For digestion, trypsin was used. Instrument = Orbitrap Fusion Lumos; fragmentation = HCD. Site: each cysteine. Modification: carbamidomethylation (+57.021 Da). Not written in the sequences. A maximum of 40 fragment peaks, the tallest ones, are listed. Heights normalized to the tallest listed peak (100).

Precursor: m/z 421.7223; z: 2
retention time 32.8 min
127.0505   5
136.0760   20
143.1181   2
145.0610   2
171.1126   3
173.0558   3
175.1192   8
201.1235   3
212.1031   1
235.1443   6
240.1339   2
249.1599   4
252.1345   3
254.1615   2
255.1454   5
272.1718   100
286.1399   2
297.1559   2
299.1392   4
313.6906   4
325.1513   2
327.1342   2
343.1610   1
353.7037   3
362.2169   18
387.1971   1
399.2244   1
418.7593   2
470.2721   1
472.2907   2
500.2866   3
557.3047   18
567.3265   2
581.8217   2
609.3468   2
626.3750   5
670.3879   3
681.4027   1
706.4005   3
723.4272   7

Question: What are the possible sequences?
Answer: GDLGLDPR [confident]

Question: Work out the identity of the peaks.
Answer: 272.1718 y2; 557.3047 y5; 175.1192 y1; 255.1454 y2-NH3; 500.2866 y4; 670.3879 y6; 173.0558 b2; 171.1126 int LG; 286.1399 b3; 143.1181 int LG-CO; 254.1615 y2-H2O; 325.1513 b4-H2O; 145.0610 a2; 387.1971 y3; 343.1610 b4; 399.2244 int DLGL

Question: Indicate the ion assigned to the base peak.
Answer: The peak at m/z 272.1718 is assigned to y2, which represents the last 2 residues (PR), charge 1+.